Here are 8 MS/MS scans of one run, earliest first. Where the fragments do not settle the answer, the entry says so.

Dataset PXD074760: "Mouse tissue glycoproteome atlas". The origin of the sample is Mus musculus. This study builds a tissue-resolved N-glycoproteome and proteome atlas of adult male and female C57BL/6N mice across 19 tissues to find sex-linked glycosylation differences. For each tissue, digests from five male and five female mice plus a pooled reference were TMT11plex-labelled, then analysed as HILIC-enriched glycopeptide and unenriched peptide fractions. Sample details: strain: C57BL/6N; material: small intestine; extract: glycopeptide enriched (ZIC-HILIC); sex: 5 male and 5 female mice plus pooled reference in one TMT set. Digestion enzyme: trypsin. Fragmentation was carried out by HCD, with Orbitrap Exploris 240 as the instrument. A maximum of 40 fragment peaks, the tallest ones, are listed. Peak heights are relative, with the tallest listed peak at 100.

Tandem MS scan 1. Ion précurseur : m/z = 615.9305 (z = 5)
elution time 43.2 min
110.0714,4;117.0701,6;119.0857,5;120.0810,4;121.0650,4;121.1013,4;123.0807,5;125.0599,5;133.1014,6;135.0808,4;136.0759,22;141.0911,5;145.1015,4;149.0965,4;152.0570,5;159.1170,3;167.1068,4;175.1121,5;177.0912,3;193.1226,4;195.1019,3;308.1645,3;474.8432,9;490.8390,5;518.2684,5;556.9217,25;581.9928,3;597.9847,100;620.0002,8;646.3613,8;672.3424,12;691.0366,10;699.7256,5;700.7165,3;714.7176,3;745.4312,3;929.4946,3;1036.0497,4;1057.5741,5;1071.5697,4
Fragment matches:
110.0714 → Imm-H
136.0759 → Imm-Y
308.1645 → y5^2+
518.2684 → y4
620.0002 → b13^3+
672.3424 → y6
691.0366 → b16^3+
714.7176 → b17^3+
929.4946 → b13^2+
1036.0497 → b16^2+
1071.5697 → b17^2+
Potential peptides:
  TYTVRNEHVK[TMT6plex]WVDVGGAYVGPTQNR [highly likely]
Chemical formula: C134[13C]4H212N39[15N]O40 | Calculated monoisotopic mass: 3074.5889 Da | Cleavages seen: 6 of 24 | Neutral mass: 3074.616 Da

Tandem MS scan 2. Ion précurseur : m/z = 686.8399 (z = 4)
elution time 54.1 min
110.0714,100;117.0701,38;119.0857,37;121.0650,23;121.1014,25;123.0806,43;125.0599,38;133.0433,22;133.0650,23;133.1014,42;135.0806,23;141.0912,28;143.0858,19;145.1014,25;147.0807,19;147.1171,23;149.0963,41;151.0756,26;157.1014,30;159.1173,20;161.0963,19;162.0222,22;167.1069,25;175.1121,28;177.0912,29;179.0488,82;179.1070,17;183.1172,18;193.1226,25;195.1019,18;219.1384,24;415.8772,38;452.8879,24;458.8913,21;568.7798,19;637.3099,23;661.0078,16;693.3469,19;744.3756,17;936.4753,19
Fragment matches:
110.0714 → Imm-H
133.0433 → Imm-C(cam)
179.0488 → y1
458.8913 → b9^3+
568.7798 → b7^2+
637.3099 → b8^2+
744.3756 → b10^2+
936.4753 → b14^2+
Potential peptides:
  [TMT6plex]-RC[Carbamidomethyl]EAFGWHTIIVDGHSVEELC[Carbamidomethyl] [more likely than not]
Neutral mass: 2743.330 Da

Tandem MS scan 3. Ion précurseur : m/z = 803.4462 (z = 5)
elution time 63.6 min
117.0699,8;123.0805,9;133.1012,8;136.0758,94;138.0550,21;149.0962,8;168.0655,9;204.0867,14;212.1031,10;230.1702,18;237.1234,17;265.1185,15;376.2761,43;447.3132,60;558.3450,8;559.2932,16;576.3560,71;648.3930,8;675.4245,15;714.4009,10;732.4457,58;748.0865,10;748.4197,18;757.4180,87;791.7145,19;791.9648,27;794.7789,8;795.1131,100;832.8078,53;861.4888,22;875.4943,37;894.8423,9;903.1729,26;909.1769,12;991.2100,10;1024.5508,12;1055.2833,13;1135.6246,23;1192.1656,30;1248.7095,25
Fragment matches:
136.0758 → Imm-Y
230.1702 → cleaved tag
237.1234 → int(TY-28)
265.1185 → int(TY)
376.2761 → y1
447.3132 → y2
558.3450 → y3-18
559.2932 → b3
576.3560 → y3
675.4245 → y4
714.4009 → b16^3+
732.4457 → y5
757.4180 → b17^3+
795.1131 → b18^3+
832.8078 → b19^3+
861.4888 → y6
875.4943 → b20^3+
909.1769 → b21^3+
1024.5508 → y7
1135.6246 → b17^2+
1192.1656 → b18^2+
1248.7095 → b19^2+
Potential peptides:
  [TMT6plex]-VDN[Deamidated]GK[TMT6plex]ELIAVREVSGNELIQTYTYEGVEAK[TMT6plex] [highly likely]
Chemical formula: C169[13C]12H293N40[15N]3O58 | Calculated monoisotopic mass: 4012.1613 Da | Cleavages seen: 14 of 29 | Neutral mass: 4012.195 Da

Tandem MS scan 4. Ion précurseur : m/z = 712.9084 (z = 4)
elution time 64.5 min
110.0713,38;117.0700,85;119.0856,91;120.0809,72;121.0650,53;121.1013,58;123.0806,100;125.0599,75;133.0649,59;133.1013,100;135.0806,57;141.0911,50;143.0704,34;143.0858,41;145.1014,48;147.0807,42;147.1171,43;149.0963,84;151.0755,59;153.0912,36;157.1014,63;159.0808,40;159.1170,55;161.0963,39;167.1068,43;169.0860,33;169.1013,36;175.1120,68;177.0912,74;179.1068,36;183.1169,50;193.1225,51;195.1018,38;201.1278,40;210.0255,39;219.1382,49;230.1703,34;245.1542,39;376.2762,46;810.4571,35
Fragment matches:
110.0713 → Imm-H
120.0809 → Imm-F
230.1703 → cleaved tag
376.2762 → y1
810.4571 → y5
Potential peptides:
  [TMT6plex]-RPSGHLVSVLSGAEASFLSSM[Oxidation]IK[TMT6plex] at M+1 [less likely]
Neutral mass: 2847.604 Da (M+1 peak)

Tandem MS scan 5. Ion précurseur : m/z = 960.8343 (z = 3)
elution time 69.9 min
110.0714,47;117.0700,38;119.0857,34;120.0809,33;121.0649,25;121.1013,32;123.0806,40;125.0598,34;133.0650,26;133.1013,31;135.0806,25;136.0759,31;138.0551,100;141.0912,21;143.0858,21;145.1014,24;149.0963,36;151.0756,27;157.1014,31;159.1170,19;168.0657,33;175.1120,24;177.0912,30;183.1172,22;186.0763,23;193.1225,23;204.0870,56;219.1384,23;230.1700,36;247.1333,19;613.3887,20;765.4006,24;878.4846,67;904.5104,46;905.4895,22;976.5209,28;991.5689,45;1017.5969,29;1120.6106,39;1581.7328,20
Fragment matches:
110.0714 → Imm-H
120.0809 → Imm-F
136.0759 → Imm-Y
230.1700 → cleaved tag
613.3887 → b4
904.5104 → b7
905.4895 → y9
976.5209 → y10
1017.5969 → b8
Potential peptides:
  [TMT6plex]-LAAQYGALVFVDEC[Carbamidomethyl]HATGFLGPTGR at M+1 [about even]
Neutral mass: 2879.481 Da (M+1 peak)

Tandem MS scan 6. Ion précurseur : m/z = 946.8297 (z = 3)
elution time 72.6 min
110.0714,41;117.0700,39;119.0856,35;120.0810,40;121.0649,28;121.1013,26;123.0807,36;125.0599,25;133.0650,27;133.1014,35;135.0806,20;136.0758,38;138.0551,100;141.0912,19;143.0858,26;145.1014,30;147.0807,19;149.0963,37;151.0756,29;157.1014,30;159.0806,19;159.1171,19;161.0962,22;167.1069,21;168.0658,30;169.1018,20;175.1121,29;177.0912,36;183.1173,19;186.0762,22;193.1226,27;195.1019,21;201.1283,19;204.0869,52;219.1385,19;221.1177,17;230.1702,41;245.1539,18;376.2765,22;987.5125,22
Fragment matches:
110.0714 → Imm-H
120.0810 → Imm-F
136.0758 → Imm-Y
230.1702 → cleaved tag
Potential peptides:
  [TMT6plex]-PHGAAQAFPQHLRSTAISC[Carbamidomethyl]IGAYR [less likely]
  [TMT6plex]-HVDTAYAYQVEEEIGQAIQ[Deamidated]SK[TMT6plex] [less likely]
  [TMT6plex]-HVDTAYAYQVEEEIGQ[Deamidated]AIQSK[TMT6plex] [less likely]
  [TMT6plex]-HVDTAYAYQVEEEIGQAIQSK[TMT6plex] at M+1 [less likely]
Neutral mass: 2837.467 Da

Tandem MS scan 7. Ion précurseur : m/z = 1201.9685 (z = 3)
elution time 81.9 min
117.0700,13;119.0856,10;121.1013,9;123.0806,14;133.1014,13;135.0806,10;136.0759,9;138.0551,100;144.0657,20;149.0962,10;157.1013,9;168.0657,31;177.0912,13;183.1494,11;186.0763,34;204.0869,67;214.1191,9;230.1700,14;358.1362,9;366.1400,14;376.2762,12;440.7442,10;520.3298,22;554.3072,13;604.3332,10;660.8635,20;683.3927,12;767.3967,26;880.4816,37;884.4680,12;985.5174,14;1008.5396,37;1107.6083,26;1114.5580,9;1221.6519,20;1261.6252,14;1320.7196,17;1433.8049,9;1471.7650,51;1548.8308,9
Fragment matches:
136.0759 → Imm-Y
214.1191 → int(VN)
230.1700 → cleaved tag
376.2762 → y1
520.3298 → y3
604.3332 → b3
683.3927 → y4
767.3967 → b4
880.4816 → b5
884.4680 → y6
985.5174 → y7
1008.5396 → b6
1107.6083 → b7
1114.5580 → y8
1221.6519 → b8
1261.6252 → y9
1320.7196 → b9
1433.8049 → b10
1471.7650 → y11
1548.8308 → b11
Potential peptides:
  [TMT6plex]-TLC[Carbamidomethyl]YIQVNVIDIN[Deamidated]DQIPIFETSNYGSK[TMT6plex] [about even]
  [TMT6plex]-TLC[Carbamidomethyl]YIQVNVIDINDQIPIFETSNYGSK[TMT6plex] at M+1 [less likely]
  [TMT6plex]-TLC[Carbamidomethyl]YIQVNVIDINDQ[Deamidated]IPIFETSNYGSK[TMT6plex] [less likely]
Neutral mass: 3602.884 Da

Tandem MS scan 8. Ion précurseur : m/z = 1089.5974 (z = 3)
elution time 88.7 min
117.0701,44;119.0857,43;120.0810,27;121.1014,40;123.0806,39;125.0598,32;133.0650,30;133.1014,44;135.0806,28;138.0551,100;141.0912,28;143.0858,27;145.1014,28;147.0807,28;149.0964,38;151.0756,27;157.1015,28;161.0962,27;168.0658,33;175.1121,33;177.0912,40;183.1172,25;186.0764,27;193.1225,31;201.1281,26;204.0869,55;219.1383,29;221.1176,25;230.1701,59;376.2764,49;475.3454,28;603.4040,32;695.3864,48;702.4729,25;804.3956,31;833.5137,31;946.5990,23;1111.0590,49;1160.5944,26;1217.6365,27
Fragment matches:
120.0810 → Imm-F
230.1701 → cleaved tag
376.2764 → y1
475.3454 → y2
603.4040 → y3
695.3864 → b8^2+
702.4729 → y4
804.3956 → b5
833.5137 → y5
946.5990 → y6
1111.0590 → b15^2+
1160.5944 → b16^2+
Potential peptides:
  [TMT6plex]-TTEQDLK[TMT6plex]DYFSTFGEVLMVQVK[TMT6plex] at M+1 [highly likely]
Chemical formula: C140[13C]12H240N29[15N]3O44S | Calculated monoisotopic mass: 3264.7561 Da | Cleavages seen: 9 of 21 | Neutral mass: 3265.770 Da (M+1 peak)